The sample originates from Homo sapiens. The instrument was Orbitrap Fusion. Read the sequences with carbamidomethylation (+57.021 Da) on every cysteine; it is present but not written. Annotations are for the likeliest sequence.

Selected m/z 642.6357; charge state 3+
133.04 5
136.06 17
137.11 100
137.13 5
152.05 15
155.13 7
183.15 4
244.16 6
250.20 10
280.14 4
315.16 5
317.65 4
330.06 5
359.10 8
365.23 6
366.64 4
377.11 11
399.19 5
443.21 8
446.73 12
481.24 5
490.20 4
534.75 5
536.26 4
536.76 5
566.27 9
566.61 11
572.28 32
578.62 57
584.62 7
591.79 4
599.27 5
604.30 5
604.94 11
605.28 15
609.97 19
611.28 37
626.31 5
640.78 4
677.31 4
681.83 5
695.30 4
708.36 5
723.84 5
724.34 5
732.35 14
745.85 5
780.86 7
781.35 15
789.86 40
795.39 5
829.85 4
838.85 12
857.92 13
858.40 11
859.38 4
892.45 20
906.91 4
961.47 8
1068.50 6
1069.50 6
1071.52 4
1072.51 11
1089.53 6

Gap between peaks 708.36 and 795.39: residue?
The peaks are 87.03 apart, matching serine (S) with residue mass 87.03.

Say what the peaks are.
155.13 is y1 +K[+8.0142], 443.21 is y3 +CQ, 708.36 is y5 +K[+8.0142]E, 795.39 is y6 +S, 892.45 is y7 +P, 446.73 is y7²⁺, 781.35 is y12²⁺, 838.85 is y13²⁺ +D, 906.91 is y14²⁺ +K[+8.0142], 604.94 is y14³⁺, 250.20 is b2 +IK[+8.0142], 365.23 is b3 +D, 626.31 is b5 +TC, 137.11 is y1-H2O, 961.47 is y8-H3PO4, 481.24 is y8-H3PO4²⁺, 1089.53 is y9-H3PO4, 681.83 is y11-H3PO4²⁺, 732.35 is y12-H3PO4²⁺, 789.86 is y13-H3PO4²⁺, 829.85 is y13-H2O²⁺, 857.92 is y14-H3PO4²⁺, 609.97 is p-H3PO4³⁺, 359.10 is int. DTC-H2O, 377.11 is int. DTC, 490.20 is int. DTCI, 133.04 is immonium C(cam), 605.28 is y14³⁺+i

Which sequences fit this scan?
IK[+8.0142]DTCIQS[+79.9663]PSK[+8.0142]ECQK[+8.0142] (prob. 0.99)